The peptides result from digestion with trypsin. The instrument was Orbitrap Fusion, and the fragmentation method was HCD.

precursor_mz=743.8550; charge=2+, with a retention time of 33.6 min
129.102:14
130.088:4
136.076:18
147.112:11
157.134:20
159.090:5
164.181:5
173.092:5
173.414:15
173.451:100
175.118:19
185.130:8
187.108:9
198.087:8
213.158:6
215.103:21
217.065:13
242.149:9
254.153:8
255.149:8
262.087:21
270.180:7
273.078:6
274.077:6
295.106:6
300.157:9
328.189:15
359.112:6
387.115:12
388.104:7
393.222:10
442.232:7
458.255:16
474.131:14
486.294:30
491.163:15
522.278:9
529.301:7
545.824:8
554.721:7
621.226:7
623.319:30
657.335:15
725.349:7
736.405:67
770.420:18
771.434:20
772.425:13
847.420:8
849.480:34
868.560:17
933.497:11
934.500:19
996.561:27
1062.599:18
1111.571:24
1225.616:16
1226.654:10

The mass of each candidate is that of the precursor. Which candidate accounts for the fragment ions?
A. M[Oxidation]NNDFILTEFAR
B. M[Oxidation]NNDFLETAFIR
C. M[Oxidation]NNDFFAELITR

A fits best.

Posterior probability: 99%
Fragment matches:
- 175.118: y1 +R
- 393.222: y3 +FA
- 623.319: y5 +TE
- 736.405: y6 +L
- 849.480: y7 +I
- 996.561: y8 +F
- 1111.571: y9 +D
- 1225.616: y10 +N
- 262.087: b2 +M[Oxidation]N
- 491.163: b4 +ND
- 198.087: b2-CH4SO
- 474.131: b4-NH3